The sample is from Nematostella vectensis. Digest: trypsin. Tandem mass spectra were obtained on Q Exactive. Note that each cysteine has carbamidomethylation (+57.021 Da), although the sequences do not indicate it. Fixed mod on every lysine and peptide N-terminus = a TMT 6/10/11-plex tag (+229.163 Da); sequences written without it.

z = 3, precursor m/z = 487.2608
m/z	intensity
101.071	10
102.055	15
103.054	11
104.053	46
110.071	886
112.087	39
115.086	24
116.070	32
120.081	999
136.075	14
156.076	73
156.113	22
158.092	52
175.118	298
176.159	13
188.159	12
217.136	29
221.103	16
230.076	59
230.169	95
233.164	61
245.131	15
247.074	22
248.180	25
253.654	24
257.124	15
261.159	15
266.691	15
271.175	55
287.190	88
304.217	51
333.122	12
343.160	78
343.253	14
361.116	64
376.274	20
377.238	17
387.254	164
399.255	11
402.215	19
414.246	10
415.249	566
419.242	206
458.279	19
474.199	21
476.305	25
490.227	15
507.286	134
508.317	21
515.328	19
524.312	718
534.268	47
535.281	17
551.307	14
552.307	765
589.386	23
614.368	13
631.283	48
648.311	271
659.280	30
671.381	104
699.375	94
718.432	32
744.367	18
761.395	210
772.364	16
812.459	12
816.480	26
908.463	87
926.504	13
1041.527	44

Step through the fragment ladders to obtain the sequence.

The precursor, m/z 487.2608 with charge state 3+, has neutral mass 1458.761 Da.

y ions read from the C-terminal end; the starting point is water plus a proton (19.018):
y1 175.118: +156.100 = R
y3 419.242: +244.124 = possibly F + P, or L/I + M
y4 534.268: +115.026 = D
y5 648.311: +114.043 = N
y6 761.395: +113.084 = L/I
y7 908.463: +147.068 = F
Remainder from the last y ion to MH+: 551.30 = an unread stretch

For the b series, read from the N-terminus and start from a proton (1.007):
b1 287.190: +286.183 = G with the terminal +229.16
b2 415.249: +128.059 = Q
b3 552.307: +137.058 = H
b4 699.375: +147.068 = F
b5 812.459: +113.084 = L/I
b6 926.504: +114.045 = N
b7 1041.527: +115.023 = D
Step from the last b ion to MH+ less water: 400.23 = an unread stretch

Partial sequence: GQHFLND{244.124}R. L = Leu or Ile.

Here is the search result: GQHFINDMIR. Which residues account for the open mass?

MI weighs 244.125, for the gap of 244.124.
Peptide mass: 1458.760 Da (calculated).

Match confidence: high
Annotated peaks: 175.118 y1 | 419.242 y3 | 534.268 y4 | 648.311 y5 | 761.395 y6 | 908.463 y7 | 287.190 b1 | 415.249 b2 | 552.307 b3 | 699.375 b4 | 812.459 b5 | 926.504 b6 | 1041.527 b7 | 158.092 y1-17 | 271.175 y2-17 | 402.215 y3-17 | 631.283 y5-17 | 744.367 y6-17 | 535.281 b3-17 | 387.254 a2 | 524.312 a3 | 671.381 a4 | 217.136 MI-28 internal | 230.076 ND internal | 233.164 FI-28 internal | 245.131 MI internal | 247.074 DM internal | 261.159 FI internal | 343.160 IND internal | 361.116 NDM internal | 474.199 INDM internal | 490.227 FIND internal | 101.071 imm(Q) | 104.053 imm(M) | 110.071 imm(H) | 112.087 imm(R-17) | 120.081 imm(F) | 230.169 tag ion